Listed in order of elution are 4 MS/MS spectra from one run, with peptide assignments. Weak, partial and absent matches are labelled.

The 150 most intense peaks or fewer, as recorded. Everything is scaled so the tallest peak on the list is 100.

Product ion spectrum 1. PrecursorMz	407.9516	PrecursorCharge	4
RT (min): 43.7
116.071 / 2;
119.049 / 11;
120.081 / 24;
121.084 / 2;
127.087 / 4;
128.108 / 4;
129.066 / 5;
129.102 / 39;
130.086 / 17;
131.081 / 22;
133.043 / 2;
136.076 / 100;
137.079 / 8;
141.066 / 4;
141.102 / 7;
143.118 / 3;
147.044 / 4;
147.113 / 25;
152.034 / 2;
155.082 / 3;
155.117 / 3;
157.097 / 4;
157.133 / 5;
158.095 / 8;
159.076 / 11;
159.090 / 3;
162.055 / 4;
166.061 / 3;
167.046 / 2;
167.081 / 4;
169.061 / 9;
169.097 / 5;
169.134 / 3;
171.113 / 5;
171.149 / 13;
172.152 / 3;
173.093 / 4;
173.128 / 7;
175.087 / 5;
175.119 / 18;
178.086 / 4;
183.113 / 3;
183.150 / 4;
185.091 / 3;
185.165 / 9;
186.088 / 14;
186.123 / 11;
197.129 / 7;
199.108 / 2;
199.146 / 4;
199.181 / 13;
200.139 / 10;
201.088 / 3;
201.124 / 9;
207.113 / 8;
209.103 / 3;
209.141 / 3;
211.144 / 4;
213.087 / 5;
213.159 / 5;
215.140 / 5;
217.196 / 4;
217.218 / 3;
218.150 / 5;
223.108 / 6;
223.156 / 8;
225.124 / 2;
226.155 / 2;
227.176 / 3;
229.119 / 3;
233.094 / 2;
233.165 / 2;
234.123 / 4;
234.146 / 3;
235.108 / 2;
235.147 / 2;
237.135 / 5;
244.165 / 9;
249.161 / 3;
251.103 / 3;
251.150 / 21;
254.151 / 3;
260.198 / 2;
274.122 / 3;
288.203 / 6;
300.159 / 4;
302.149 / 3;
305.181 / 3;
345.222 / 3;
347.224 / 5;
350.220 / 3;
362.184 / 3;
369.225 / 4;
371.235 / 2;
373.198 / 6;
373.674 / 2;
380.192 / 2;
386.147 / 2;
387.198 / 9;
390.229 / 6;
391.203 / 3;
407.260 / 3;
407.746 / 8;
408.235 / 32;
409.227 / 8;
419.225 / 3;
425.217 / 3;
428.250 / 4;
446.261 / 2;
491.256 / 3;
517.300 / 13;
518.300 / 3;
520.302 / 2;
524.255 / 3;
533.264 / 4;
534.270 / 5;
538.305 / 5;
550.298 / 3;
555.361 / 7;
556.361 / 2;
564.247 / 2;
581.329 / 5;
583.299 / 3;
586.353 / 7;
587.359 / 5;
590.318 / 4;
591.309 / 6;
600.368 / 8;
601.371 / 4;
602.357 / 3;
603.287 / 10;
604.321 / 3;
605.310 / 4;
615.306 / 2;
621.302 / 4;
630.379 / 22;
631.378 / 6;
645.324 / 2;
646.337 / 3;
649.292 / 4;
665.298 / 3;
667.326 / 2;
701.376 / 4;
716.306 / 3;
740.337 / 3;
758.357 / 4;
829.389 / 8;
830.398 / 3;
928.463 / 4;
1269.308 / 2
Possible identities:
1. YSAELHVAHW[Oxidation]NSAK: 70%
Peaks accounted for:
| m/z | ion |
|---|---|
| 136.076 | imm. Y |
| 129.102 | y1-H2O |
| 147.113 | y1 |
| 130.086 | y1-NH3 |
| 603.287 | y5-H2O |
| 200.139 | y2-H2O |
| 201.124 | y2-NH3 |
| 829.389 | y7 |
| 137.079 | imm. Y isotope |
| 223.108 | a2 |
| 218.150 | y2 |
| 533.264 | y9++ |
| 928.463 | y8 |
| 621.302 | y5 |
| 758.357 | y6 |
| 830.398 | y7 isotope |
| 159.090 | imm. W |
| 419.225 | y4 |
| 350.220 | LHV internal |
| 305.181 | y3 |
| 362.184 | ELH-H2O internal |
| 524.255 | y9-H2O++ |
| 302.149 | y5-H2O++ |
| 251.103 | b2 |
| 380.192 | ELH internal |
| 645.324 | y11-H2O++ |
| 233.094 | b2-H2O |

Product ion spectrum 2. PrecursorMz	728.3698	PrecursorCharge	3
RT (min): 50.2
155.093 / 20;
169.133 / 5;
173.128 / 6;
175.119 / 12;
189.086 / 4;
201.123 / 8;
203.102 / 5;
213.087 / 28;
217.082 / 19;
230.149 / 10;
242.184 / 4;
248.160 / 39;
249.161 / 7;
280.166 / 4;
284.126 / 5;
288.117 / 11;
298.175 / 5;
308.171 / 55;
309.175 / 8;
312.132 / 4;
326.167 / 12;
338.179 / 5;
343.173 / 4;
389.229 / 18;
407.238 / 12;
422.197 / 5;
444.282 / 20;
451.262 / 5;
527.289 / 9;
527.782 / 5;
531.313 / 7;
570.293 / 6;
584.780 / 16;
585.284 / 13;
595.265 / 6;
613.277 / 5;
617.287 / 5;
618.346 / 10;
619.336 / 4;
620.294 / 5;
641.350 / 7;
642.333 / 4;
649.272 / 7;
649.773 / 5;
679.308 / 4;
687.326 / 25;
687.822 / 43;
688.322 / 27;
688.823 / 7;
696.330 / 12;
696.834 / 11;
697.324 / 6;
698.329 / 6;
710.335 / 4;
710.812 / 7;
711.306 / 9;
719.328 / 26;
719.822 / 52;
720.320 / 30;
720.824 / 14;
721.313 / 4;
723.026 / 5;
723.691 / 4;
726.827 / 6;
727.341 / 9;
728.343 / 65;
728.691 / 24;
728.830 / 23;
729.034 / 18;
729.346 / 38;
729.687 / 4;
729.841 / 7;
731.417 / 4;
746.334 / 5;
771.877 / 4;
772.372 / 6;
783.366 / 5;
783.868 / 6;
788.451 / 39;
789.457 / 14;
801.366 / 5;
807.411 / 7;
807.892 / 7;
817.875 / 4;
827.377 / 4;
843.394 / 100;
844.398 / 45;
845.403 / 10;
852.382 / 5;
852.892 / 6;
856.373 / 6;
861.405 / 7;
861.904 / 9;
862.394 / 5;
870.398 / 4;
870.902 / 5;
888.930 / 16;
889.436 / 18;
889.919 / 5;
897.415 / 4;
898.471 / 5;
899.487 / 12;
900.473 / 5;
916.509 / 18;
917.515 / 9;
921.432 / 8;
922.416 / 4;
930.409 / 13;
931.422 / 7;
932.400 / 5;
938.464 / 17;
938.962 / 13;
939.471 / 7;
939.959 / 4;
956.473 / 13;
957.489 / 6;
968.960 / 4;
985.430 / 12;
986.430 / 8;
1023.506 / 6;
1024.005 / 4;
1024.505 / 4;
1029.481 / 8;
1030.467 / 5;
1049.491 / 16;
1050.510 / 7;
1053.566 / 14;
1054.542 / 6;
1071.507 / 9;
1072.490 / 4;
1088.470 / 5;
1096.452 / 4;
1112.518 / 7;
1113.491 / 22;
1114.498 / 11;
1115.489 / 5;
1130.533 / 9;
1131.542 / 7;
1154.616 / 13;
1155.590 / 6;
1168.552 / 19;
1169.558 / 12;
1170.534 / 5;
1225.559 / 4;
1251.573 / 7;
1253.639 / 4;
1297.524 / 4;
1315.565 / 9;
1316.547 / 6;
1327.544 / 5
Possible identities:
1. HK[Acetyl]VYAC[Carbamidomethyl]EVTHQGLSSPVTK: 85%
2. [Acetyl]-HKVYAC[Carbamidomethyl]EVTHQGLSSPVTK: 5%
Positional isomers that this scan does not fully resolve.
Order not fixed by the main ion series: P16-V17, T18-K19
Peaks accounted for (top candidate):
| m/z | ion |
|---|---|
| 308.171 | b2 |
| 788.451 | y8 |
| 248.160 | y2 |
| 1113.491 | b9-NH3 |
| 444.282 | y4 |
| 889.436 | y16++ isotope |
| 916.509 | y9 |
| 389.229 | b3-H2O |
| 938.464 | y17++ |
| 888.930 | y16++ |
| 1053.566 | y10 |
| 789.457 | y8 isotope |
| 938.962 | y17++ isotope |
| 1154.616 | y11 |
| 930.409 | b7 |
| 899.487 | y9-NH3 |
| 407.238 | b3 |
| 1114.498 | b9-NH3 isotope |
| 230.149 | y2-H2O |
| 618.346 | y6 |
| 861.904 | b15-NH3++ |
| 527.289 | y10++ |
| 1130.533 | b9 |
| 917.515 | y9 isotope |
| 309.175 | b2 isotope |
| 1029.481 | b8 |
| 1112.518 | b9-H2O |
| 861.405 | b15-H2O++ |
| 531.313 | y5 |
| 807.411 | y15++ |
| 1131.542 | b9 isotope |
| 939.471 | y17++ 2nd isotope |
| 641.350 | b5 |
| 698.329 | b11++ |
| 772.372 | y14++ isotope |
| 783.868 | b13++ isotope |
| 1023.506 | y18++ |
| 570.293 | b4 |
| 870.902 | b15++ isotope |
| 783.366 | b13++ |
| 801.366 | b6 |
| 338.179 | VTH internal |
| 298.175 | PVT internal |
| 1024.005 | y18++ isotope |
| 1024.505 | y18++ 2nd isotope |
| 771.877 | y14++ |
| 280.166 | PVT-H2O internal |
| 870.398 | b15++ |
| 731.417 | y7 |

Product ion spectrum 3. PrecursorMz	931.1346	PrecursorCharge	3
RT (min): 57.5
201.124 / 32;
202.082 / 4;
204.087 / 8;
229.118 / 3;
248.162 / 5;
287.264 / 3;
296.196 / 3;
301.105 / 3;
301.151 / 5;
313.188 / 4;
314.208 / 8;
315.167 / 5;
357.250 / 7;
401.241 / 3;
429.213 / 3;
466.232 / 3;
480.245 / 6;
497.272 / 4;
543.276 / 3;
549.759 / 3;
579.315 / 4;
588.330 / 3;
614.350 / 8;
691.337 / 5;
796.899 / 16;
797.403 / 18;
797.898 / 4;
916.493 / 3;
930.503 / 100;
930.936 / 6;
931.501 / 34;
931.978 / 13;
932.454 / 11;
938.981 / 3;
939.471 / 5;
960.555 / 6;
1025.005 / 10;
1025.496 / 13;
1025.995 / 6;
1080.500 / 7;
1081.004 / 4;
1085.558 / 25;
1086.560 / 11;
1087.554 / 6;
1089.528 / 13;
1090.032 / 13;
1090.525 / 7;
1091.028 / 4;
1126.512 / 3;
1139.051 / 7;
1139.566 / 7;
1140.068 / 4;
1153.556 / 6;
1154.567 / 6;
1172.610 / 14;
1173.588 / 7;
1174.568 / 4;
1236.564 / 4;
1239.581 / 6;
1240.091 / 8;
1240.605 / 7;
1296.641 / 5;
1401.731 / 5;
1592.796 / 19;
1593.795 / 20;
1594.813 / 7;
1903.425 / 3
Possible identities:
1. SLLSNVEGDNAVPM[Oxidation]QH[Oxidation]NNRPTQPLK: 15%
2. SLLSNVEGDNAVPM[Oxidation]QHNNRP[Oxidation]TQPLK: 10%
3. SLLSNVEGDNAVP[Oxidation]M[Oxidation]QHNNRPTQPLK: 10%
Positional isomers that this scan does not fully resolve.
Peaks accounted for (top candidate):
| m/z | ion |
|---|---|
| 201.124 | b2 |
| 1593.795 | y13 isotope |
| 1592.796 | y13 |
| 797.403 | y13++ isotope |
| 796.899 | y13++ |
| 1089.528 | y19++ |
| 1090.032 | y19++ isotope |
| 1025.005 | y18++ |
| 314.208 | b3 |
| 614.350 | b6 |
| 1240.091 | y22++ isotope |
| 1080.500 | y19-H2O++ |
| 357.250 | y3 |
| 1090.525 | y19++ 2nd isotope |
| 1139.051 | y20++ |
| 1239.581 | y22++ |
| 1296.641 | b13 |
| 301.151 | SNV internal |
| 315.167 | LSN internal |
| 497.272 | b5-H2O |
| 202.082 | SN internal |
| 1081.004 | y19-H2O++ isotope |
| 797.898 | y13++ 2nd isotope |
| 1091.028 | y19++ 3rd isotope |
| 938.981 | y16++ |
| 229.118 | VE internal |
| 401.241 | b4 |
| 296.196 | b3-H2O |

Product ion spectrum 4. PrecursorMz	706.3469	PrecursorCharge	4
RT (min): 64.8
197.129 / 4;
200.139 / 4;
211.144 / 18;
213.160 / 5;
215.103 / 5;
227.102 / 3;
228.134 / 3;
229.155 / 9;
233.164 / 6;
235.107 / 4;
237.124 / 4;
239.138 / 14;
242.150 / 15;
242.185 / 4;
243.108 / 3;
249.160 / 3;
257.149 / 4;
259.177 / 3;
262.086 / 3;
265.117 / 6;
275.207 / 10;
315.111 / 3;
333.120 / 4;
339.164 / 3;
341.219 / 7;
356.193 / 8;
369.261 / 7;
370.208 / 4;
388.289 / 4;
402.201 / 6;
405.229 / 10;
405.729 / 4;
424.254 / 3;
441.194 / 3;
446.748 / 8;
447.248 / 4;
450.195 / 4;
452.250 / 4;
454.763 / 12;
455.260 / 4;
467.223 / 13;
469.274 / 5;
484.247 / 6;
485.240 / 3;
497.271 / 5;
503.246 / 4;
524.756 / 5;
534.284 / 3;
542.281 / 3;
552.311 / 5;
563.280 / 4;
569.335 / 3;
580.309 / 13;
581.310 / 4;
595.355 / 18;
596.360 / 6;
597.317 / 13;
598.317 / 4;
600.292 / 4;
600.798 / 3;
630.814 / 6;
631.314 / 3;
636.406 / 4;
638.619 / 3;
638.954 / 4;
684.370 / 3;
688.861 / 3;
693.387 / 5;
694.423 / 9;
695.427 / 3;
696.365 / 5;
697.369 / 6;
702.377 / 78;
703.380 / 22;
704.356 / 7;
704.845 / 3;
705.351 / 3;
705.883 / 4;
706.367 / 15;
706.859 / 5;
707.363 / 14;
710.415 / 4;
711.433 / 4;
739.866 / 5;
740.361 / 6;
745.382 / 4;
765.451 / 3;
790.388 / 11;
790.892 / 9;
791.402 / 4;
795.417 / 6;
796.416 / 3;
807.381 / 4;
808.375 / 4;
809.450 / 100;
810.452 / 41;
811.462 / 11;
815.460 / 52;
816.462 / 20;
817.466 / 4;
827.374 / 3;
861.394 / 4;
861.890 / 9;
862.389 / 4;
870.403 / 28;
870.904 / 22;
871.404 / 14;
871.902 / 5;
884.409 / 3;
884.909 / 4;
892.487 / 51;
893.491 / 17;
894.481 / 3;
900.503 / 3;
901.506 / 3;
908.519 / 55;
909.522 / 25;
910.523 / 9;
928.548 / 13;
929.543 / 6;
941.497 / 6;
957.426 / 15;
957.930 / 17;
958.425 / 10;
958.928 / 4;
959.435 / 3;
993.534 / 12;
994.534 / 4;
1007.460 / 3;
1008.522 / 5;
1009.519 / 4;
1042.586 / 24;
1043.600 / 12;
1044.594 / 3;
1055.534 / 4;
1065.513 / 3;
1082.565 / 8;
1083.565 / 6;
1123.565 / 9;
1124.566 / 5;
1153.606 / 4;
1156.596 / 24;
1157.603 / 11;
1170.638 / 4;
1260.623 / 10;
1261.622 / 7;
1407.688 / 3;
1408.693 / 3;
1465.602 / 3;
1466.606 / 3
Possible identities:
1. LVRPEVDVM[Oxidation]C[Carbamidomethyl]T[Formyl]AFHDNEETFLKK: 90%
Organism: Homo sapiens
Order not fixed by the main ion series: L1-V2, P4-E5, C10-T11, T19-F20
Peaks accounted for:
| m/z | ion |
|---|---|
| 809.450 | b7 |
| 908.519 | b8 |
| 810.452 | b7 isotope |
| 909.522 | b8 isotope |
| 595.355 | b5 |
| 454.763 | b8++ |
| 811.462 | b7 2nd isotope |
| 1260.623 | y10 |
| 405.229 | b7++ |
| 275.207 | y2 |
| 694.423 | b6 |
| 1123.565 | y9 |
| 910.523 | b8 2nd isotope |
| 704.356 | y11++ |
| 369.261 | b3 |
| 1261.622 | y10 isotope |
| 630.814 | y10++ |
| 596.360 | b5 isotope |
| 740.361 | y12++ isotope |
| 1124.566 | y9 isotope |
| 739.866 | y12++ |
| 1008.522 | y8 |
| 213.160 | b2 |
| 638.954 | y15+++ |
| 884.909 | y14++ isotope |
| 636.406 | y5 |
| 455.260 | b8++ isotope |
| 1009.519 | y8 isotope |
| 388.289 | y3 |
| 405.729 | b7++ isotope |
| 1407.688 | y11 |
| 1007.460 | y16++ |
| 884.409 | y14++ |
| 631.314 | y10++ isotope |
| 765.451 | y6 |
| 695.427 | b6 isotope |
| 894.481 | y7 |
| 1408.693 | y11 isotope |
| 441.194 | PEVD internal |

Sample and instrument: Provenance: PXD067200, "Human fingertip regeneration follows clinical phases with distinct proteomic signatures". Sampled organism(s): Homo sapiens. Human fingertip amputations were treated with a silicone finger cap with a reservoir from which wound fluid was collected at regular intervals during regeneration. Wound fluid proteomes were profiled by gel-based LC-MS/MS to characterize four clinically defined regeneration phases (coagulation, hypergranulation, proliferation, epithelialization). Each wound fluid sample was separated on a gel and cut into several regions that were measured separately. Digested with trypsin. For these measurements the instrument was Q Exactive HF.